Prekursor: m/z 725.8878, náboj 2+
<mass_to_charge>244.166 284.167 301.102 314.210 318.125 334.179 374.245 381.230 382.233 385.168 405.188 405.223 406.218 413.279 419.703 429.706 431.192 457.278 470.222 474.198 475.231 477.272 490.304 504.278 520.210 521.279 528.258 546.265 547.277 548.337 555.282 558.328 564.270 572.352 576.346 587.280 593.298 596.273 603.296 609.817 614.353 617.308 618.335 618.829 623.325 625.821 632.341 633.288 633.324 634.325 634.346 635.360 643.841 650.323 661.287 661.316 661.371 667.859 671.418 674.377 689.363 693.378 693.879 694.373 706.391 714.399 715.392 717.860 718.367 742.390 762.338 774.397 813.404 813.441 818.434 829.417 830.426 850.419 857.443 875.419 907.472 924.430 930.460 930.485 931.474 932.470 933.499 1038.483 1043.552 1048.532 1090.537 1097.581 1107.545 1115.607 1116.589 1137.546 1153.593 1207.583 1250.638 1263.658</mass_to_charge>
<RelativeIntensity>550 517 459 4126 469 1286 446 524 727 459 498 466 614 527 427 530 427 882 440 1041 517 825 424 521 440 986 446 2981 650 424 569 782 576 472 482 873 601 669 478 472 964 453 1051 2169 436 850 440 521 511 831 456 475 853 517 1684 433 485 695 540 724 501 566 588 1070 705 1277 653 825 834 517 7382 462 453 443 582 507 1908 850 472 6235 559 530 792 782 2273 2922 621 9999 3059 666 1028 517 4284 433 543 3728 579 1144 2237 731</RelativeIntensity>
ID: TVLVYLTDANADR, probability 99%
PTMs: none; Elemental formula: C63H103N17O22; Monoisotopic mass: 1449.7464 Da; Error: +10.1 ppm; Share of listed intensity explained: 41%; Bond coverage: 8 of 12; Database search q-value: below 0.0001; Protein match: Telomerase protein component 1 (TEP1, Q99973); Organism: Homo sapiens; Residues whose order the peaks leave open: T1-V2, N10-R13
Ions assigned:
mz,ion
475.23,y4
546.27,y5
661.29,y6
762.34,y7
875.42,y8
1038.48,y9
1137.55,y10
1250.64,y11
625.82,y11^2
314.21,b3
413.28,b4
576.35,b5
528.26,y5-H2O
429.71,y8-NH3^2
617.31,y11-NH3^2
558.33,b5-H2O
671.42,b6-H2O
477.27,VYLT internal

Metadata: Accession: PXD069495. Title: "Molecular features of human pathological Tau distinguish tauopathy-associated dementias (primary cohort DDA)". The biological source of the sample is Homo sapiens. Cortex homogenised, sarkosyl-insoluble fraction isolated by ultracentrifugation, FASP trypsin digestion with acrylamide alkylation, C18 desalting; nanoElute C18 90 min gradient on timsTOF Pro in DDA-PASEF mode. Enzyme used for proteolysis: trypsin. These spectra were measured on timsTOF Pro.